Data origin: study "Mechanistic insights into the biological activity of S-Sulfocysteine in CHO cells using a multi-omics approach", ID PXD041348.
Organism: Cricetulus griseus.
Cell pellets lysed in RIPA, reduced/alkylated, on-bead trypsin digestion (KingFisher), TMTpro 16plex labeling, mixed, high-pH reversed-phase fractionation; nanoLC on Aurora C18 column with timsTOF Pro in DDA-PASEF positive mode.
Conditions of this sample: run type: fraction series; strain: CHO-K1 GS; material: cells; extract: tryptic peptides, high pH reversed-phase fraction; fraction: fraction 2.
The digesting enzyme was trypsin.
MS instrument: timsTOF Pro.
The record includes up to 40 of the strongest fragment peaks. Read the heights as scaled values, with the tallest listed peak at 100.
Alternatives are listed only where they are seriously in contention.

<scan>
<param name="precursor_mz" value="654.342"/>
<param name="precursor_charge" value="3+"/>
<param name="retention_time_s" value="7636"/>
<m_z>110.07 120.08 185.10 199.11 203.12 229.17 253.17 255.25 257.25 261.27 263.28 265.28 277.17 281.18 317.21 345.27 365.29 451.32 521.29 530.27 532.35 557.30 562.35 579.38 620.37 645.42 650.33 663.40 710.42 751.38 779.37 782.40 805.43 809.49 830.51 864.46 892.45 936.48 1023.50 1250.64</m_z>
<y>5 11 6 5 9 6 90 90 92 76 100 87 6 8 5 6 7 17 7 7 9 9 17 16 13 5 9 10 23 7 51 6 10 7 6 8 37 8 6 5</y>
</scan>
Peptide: [+304.2071]-TEDELMEVMQK[+304.2071]
Posterior probability: 0.99
Monoisotopic mass: 1960.0142 Da; Matched intensity: 22%; Bonds covered: 8 of 10; Residues whose order the peaks leave open: T1-D3
Fragment ions: 779.37 -> b4, 892.45 -> b5, 710.42 -> y3, 451.32 -> y1, 562.35 -> y2-NH3, 579.38 -> y2, 650.33 -> b3, 864.46 -> a5, 809.49 -> y4, 751.38 -> a4, 1023.50 -> b6